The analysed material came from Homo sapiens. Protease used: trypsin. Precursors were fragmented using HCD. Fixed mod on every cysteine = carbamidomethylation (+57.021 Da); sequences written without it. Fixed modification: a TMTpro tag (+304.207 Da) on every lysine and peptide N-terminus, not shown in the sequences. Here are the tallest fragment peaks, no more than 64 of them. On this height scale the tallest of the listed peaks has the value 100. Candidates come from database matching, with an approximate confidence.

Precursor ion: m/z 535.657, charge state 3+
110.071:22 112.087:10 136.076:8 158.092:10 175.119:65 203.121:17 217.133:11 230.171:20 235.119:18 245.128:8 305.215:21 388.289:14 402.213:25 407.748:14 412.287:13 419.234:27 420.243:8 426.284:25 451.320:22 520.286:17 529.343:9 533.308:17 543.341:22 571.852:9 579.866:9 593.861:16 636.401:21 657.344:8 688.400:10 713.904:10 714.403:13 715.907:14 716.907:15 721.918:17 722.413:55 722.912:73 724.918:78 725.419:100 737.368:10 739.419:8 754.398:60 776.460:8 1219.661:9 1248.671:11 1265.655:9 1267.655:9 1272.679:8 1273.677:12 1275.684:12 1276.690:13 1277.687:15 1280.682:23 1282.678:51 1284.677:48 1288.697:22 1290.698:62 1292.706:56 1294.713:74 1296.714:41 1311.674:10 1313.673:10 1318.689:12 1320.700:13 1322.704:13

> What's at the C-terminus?
R (arginine).

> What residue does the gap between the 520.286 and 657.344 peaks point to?
Observed 137.058, residue mass 137.059, matched to histidine (H).

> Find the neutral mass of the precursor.
Take the m/z, subtract 1.00728, multiply what remains by 3, and you get 1603.949 Da.

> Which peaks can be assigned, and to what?
175.119 y1 +R, 419.234 y3 +PF, 520.286 y4 +T, 657.344 y5 +H, 754.398 y6 +P, 426.284 b2++ +NK, 543.341 b4++ +PH, 593.861 b5++ +T, 158.092 y1-NH3, 402.213 y3-NH3, 737.368 y6-NH3, 110.071 H immonium, 112.087 R-NH3 immonium, 305.215 whole tag

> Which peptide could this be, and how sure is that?
NKPHTPFR
Conf.: 99%